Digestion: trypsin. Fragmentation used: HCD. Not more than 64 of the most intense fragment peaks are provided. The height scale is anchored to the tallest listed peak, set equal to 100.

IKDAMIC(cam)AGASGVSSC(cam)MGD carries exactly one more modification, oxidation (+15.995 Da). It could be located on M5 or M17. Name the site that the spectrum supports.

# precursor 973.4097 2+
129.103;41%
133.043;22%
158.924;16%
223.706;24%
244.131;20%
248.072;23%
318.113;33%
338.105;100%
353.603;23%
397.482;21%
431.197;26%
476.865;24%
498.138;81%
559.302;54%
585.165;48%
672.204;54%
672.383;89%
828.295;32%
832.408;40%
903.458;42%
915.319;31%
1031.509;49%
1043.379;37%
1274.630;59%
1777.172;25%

Supporting ion data: y3 at 338.105, y4 at 498.138 and b6 at 672.383. Fit: M17, not M5. site: M17 | peptide: IKDAMIC(cam)AGASGVSSC(cam)M(ox)GD.

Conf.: secure, 98%
Fragment matches:
133.043	imm(C(cam))
244.131	internal KD
248.072	internal SC(cam)
318.113	internal DAM
338.105	y3
431.197	internal DAMI
498.138	y4
559.302	b5
585.165	y5
672.204	y6
672.383	b6
828.295	y8
832.408	b7
903.458	b8
915.319	y9
1031.509	b10
1043.379	y11
1274.630	b13